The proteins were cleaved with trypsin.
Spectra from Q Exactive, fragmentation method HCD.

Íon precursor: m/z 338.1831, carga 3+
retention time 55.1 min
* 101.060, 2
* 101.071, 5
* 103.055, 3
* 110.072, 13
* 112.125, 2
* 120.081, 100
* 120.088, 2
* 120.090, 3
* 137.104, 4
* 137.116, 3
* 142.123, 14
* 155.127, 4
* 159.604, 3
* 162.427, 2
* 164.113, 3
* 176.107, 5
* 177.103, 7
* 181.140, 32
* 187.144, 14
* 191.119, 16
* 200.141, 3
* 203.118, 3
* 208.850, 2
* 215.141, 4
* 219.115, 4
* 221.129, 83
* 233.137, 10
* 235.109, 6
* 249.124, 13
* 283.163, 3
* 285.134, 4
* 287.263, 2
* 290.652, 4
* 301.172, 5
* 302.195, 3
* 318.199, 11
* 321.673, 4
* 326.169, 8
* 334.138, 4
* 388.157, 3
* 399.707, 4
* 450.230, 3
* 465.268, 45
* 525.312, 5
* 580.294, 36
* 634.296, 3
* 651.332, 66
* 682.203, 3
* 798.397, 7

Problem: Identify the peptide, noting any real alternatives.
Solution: ITFADFHR(+6.02)
Conf.: 99%
Could also be: none close

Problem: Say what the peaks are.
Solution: immonium H 110.072; immonium F 120.081; y2++ 159.604; y1-NH3 164.113; y1 181.140; a2 187.144; int(FA-CO) 191.119; b2 215.141; int(FA) 219.115; int(TF-CO) 221.129; y3++ 233.137; int(TF) 249.124; int(FH) 285.134; y4++ 290.652; y2-NH3 301.172; y2 318.199; y5++ 326.169; int(FAD) 334.138; y6++ 399.707; y7++ 450.230; y3 465.268; y4 580.294; y5-NH3 634.296; y5 651.332; y6 798.397

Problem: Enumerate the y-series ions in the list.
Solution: y1, y2, y3, y4, y5, y6 and y7.

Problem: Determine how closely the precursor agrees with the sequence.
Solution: Taking 338.1817 as the calculated m/z, the error equals +4.1 ppm.

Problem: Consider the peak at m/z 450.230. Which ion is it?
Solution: mz=450.230; ion=y7++; description=the last 7 residues (TFADFHR), charge 2+

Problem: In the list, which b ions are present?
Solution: b2.